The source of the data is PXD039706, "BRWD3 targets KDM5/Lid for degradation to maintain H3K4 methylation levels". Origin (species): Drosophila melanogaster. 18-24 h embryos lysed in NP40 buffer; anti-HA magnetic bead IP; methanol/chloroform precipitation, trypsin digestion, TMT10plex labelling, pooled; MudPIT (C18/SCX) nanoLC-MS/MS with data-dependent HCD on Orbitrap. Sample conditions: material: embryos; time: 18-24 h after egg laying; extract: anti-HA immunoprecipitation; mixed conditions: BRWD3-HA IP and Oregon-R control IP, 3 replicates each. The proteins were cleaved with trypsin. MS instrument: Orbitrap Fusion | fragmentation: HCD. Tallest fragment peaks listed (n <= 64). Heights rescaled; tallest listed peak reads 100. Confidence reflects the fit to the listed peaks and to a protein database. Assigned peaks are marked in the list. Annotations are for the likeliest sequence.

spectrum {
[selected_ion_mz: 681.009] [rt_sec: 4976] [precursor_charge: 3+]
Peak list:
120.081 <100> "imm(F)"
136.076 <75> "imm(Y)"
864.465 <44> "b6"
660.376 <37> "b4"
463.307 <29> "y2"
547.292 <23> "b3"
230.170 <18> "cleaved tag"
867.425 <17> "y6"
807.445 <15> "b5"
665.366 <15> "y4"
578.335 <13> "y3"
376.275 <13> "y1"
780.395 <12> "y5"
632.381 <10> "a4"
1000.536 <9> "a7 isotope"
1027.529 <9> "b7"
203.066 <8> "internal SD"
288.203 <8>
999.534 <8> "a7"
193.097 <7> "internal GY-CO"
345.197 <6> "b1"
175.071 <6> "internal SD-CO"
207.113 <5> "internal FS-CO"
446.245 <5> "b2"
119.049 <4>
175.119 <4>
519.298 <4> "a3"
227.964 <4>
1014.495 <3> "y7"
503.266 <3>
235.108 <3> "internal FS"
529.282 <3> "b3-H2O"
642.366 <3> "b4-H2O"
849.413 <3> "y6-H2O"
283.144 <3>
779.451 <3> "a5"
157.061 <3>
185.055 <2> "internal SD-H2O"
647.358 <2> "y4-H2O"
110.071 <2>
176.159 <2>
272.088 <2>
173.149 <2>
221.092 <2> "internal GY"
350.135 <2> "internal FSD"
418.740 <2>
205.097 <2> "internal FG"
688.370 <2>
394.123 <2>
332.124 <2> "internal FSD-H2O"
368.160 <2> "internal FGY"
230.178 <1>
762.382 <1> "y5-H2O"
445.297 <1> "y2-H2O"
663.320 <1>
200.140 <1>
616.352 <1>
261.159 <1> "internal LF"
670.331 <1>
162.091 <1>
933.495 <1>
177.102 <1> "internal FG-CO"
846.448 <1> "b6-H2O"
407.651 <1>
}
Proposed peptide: [TMT6plex]-DTTLFGYFSDSDSK[TMT6plex]
Conf.: 0.99
Lower-ranked matches: none in contention
Modified residues: a TMT 6/10/11-plex tag on the N-terminus and a TMT 6/10/11-plex tag on K14
Theoretical neutral mass: 2040.0093 Da
Bonds covered: 13 of 13
Precursor neutral mass: 2040.005 Da